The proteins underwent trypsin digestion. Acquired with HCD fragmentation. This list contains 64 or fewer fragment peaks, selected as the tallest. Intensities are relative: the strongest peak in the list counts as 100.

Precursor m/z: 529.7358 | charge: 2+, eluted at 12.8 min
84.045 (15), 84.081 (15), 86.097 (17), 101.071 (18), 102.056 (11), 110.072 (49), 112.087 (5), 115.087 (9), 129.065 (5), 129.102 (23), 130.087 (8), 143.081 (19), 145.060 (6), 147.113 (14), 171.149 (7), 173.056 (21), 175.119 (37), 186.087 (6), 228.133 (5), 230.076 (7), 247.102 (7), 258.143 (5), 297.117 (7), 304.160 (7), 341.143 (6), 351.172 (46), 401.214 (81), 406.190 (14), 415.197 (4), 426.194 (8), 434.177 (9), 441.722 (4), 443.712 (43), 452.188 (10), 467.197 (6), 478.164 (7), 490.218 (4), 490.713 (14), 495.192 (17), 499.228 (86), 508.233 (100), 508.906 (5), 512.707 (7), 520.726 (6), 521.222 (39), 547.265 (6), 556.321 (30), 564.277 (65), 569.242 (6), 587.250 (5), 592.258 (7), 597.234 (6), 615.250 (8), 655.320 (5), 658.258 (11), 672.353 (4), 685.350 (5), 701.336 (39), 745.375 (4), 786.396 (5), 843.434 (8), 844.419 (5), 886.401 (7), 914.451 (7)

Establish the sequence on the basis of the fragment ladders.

The precursor m/z of 529.7358 at charge 2+ translates to a neutral mass of 1057.457 Da.

y series (read from the C-terminus; start 19.018, water plus a proton):
y1 175.119: +156.101 = R
y2 304.160: +129.041 = E
y3 401.214: +97.054 = P
y4 564.277: +163.063 = Y
y5 701.336: +137.059 = H
Last y ion to whole peptide (MH+): 357.13 = a stretch that the mass alone does not identify

Here is the b series, read from the N-terminus and starting from a proton (1.007):
b ion 173.056: +172.049 = a gap that fits D + G (order open)
b ion 230.076: +57.020 = G
b ion 495.192: +265.116 = a gap that fits H + Q (order open)
b ion 658.258: +163.066 = Y
Delta (MH+ - H2O - last b): 382.20 = a stretch that the mass alone does not identify

b 230.076 plus y 701.336 differs from the neutral mass plus two protons by 128.06 = Q

These steps get as far as (172.049 Da)GQHYPER, leaving the gaps open.

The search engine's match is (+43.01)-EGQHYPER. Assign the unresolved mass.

172.049 = (+43.01)-E (calculated 172.048)
Calculated mass 1057.458 Da; observed 1057.457 Da.

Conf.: high, 99%
Peaks accounted for: y1 175.119 | y2 304.160 | y3 401.214 | y4 564.277 | y5 701.336 | y5²⁺ 351.172 | y6²⁺ 415.197 | y7²⁺ 443.712 | b1 173.056 | b2 230.076 | b4 495.192 | b5 658.258 | b4-NH3 478.164 | a1 145.060 | a4 467.197 | parent-H2O²⁺ 520.726 | parent-NH3²⁺ 521.222 | internal GQ 186.087 | immonium E-H2O 84.045 | immonium Q 101.071 | immonium E 102.056 | immonium H 110.072 | immonium R-NH3 112.087